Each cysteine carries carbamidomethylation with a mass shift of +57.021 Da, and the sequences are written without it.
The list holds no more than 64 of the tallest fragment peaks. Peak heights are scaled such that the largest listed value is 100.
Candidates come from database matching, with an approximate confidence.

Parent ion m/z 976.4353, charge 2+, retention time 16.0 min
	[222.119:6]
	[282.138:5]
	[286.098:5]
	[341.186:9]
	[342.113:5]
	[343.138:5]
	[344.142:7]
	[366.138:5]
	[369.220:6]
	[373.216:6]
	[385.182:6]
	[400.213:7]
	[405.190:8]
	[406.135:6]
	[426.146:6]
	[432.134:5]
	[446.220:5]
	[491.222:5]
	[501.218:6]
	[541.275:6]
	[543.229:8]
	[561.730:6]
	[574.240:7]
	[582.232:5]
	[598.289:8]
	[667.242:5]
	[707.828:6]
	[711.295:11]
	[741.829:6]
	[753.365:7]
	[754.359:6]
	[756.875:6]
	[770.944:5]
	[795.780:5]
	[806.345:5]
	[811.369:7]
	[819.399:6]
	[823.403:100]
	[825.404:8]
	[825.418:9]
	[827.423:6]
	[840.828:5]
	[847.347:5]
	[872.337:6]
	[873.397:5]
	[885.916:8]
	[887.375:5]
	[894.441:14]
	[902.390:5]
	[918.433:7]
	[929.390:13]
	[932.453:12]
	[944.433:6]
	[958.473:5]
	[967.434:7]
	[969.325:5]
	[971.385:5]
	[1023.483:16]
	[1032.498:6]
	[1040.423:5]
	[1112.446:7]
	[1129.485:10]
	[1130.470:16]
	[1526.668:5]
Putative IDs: {"ELGQDGEEAEAPGAGDGPPR": 0.90}
PTMs: none; Precursor error: +0.3 ppm; Cleavages seen: 6 of 19; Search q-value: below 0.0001; Taxon: Mus musculus; Order not shown by the fragments: E1-A9, P12-A14, D16-G17, P18-R20
Peak annotations:
m/z 369.220: y3
m/z 541.275: y5
m/z 598.289: y6
m/z 711.295: b7-H2O
m/z 823.403: y9
m/z 894.441: y10
m/z 929.390: b9
m/z 967.434: precursor-H2O++
m/z 1023.483: y11
m/z 1040.423: b10-H2O
m/z 1112.446: b11-NH3
m/z 1129.485: b11

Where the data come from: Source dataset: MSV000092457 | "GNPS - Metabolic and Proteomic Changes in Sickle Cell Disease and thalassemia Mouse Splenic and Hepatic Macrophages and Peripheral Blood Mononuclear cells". Organism: Mus musculus. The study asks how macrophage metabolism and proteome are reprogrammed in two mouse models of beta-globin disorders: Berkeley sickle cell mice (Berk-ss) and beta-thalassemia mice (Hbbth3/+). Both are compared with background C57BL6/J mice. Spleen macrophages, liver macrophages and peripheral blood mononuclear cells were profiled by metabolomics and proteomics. Conditions of this sample: material: spleen macrophages; health: beta-thalassemia; genotype: Hbbth3/+ (heterozygous beta1/beta2 globin deletion). The protein sample was treated with trypsin for digestion. MS/MS acquired on timsTOF Pro 2.